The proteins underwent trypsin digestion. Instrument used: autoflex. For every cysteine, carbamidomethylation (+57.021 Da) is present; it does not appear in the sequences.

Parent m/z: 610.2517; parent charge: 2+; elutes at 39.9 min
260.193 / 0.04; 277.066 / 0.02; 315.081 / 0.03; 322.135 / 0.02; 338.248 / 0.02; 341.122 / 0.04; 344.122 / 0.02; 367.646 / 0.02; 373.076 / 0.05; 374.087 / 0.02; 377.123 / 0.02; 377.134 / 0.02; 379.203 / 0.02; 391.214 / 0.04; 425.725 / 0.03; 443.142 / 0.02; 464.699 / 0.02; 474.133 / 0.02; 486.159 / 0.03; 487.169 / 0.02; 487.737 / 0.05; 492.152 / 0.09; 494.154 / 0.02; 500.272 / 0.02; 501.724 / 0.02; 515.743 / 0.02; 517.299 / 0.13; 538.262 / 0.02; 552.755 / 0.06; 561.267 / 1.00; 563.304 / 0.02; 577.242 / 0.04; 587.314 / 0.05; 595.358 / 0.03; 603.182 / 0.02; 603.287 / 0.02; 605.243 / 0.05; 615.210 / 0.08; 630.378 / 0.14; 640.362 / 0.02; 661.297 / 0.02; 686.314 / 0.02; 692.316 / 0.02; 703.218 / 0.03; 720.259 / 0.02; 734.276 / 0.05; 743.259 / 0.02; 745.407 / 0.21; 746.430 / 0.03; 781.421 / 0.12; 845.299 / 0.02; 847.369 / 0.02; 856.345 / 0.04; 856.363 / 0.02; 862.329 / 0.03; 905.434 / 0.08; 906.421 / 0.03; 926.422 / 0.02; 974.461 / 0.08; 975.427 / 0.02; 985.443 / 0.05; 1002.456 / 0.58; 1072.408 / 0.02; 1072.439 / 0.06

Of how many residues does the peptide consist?
It has 9 residues.

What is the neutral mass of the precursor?
Mass (neutral) 1218.489 Da, computed as (m/z − 1.00728) × 2.

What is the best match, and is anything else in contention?
FS(+79.97)CDIEQLK
Match probability: 0.99
Other possibilities: n/a

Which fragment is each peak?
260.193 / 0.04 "y2+"; 277.066 / 0.02 "unknown"; 315.081 / 0.03 "unknown"; 322.135 / 0.02 "unknown"; 338.248 / 0.02 "unknown"; 341.122 / 0.04 "unknown"; 344.122 / 0.02 "unknown"; 367.646 / 0.02 "unknown"; 373.076 / 0.05 "unknown"; 374.087 / 0.02 "unknown"; 377.123 / 0.02 "b3-H3PO4+"; 377.134 / 0.02 "unknown"; 379.203 / 0.02 "unknown"; 391.214 / 0.04 "unknown"; 425.725 / 0.03 "unknown"; 443.142 / 0.02 "unknown"; 464.699 / 0.02 "unknown"; 474.133 / 0.02 "unknown"; 486.159 / 0.03 "unknown"; 487.169 / 0.02 "unknown"; 487.737 / 0.05 "y8-H3PO4++"; 492.152 / 0.09 "b4-H3PO4+"; 494.154 / 0.02 "unknown"; 500.272 / 0.02 "y4-NH3+"; 501.724 / 0.02 "unknown"; 515.743 / 0.02 "unknown"; 517.299 / 0.13 "y4+"; 538.262 / 0.02 "unknown"; 552.755 / 0.06 "unknown"; 561.267 / 1.00 "prec-H3PO4++"; 563.304 / 0.02 "unknown"; 577.242 / 0.04 "unknown"; 587.314 / 0.05 "unknown"; 595.358 / 0.03 "unknown"; 603.182 / 0.02 "unknown"; 603.287 / 0.02 "unknown"; 605.243 / 0.05 "b5-H3PO4+"; 615.210 / 0.08 "unknown"; 630.378 / 0.14 "y5+"; 640.362 / 0.02 "unknown"; 661.297 / 0.02 "unknown"; 686.314 / 0.02 "unknown"; 692.316 / 0.02 "unknown"; 703.218 / 0.03 "b5+"; 720.259 / 0.02 "unknown"; 734.276 / 0.05 "b6-H3PO4+"; 743.259 / 0.02 "unknown"; 745.407 / 0.21 "y6+"; 746.430 / 0.03 "unknown"; 781.421 / 0.12 "unknown"; 845.299 / 0.02 "unknown"; 847.369 / 0.02 "unknown"; 856.345 / 0.04 "unknown"; 856.363 / 0.02 "unknown"; 862.329 / 0.03 "b7-H3PO4+"; 905.434 / 0.08 "y7+"; 906.421 / 0.03 "unknown"; 926.422 / 0.02 "unknown"; 974.461 / 0.08 "y8-H3PO4+"; 975.427 / 0.02 "b8-H3PO4+"; 985.443 / 0.05 "unknown"; 1002.456 / 0.58 "unknown"; 1072.408 / 0.02 "unknown"; 1072.439 / 0.06 "y8+"

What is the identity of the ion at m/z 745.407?
At m/z 745.407 the ion is y6+, which denotes the last 6 residues (DIEQLK), charge 1+.